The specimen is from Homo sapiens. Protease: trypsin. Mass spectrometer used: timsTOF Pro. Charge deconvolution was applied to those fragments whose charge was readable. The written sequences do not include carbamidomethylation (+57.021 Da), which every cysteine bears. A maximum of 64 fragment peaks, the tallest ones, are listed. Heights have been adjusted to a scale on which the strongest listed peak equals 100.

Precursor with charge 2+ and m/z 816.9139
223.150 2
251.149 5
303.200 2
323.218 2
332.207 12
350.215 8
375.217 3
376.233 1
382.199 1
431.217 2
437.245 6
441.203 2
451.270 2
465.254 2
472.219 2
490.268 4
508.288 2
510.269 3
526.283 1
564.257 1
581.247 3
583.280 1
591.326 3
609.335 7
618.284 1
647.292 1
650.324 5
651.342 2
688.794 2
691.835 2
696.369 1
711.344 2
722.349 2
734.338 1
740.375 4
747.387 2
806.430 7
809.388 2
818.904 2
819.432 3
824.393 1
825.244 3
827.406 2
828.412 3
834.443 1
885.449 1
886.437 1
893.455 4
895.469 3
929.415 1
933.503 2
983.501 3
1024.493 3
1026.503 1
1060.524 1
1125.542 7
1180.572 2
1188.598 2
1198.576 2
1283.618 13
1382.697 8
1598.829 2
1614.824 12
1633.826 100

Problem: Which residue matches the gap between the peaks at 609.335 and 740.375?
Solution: Subtraction gives 131.040, which matches the residue mass of methionine (M) (131.040).

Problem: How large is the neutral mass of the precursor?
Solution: 1631.813 Da, from (m/z − 1.00728) × 2.

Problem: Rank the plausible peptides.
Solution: HLVSATMSGVTTCLR (confident)

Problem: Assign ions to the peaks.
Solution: b2+ at 251.149 | b3-H2O+ at 332.207 | b3+ at 350.215 | b4+ at 437.245 | b5-H2O+ at 490.268 | b5+ at 508.288 | b6-H2O+ at 591.326 | b6+ at 609.335 | y5+ at 650.324 | y13++ at 691.835 | b7+ at 740.375 | y7+ at 806.430 | b8-H2O+ at 809.388 | b8+ at 827.406 | y8+ at 893.455 | b10+ at 983.501 | y9+ at 1024.493 | y10+ at 1125.542 | y12+ at 1283.618 | y13+ at 1382.697

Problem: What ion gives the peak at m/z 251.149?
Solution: m/z 251.149 is assigned as b2+, that is, the first 2 residues (HL), charge 1+.

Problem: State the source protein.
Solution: Tubulin beta-4A chain (TUBB4A, P04350), residues 227 to 241; it is shared, with other genes numbering 6.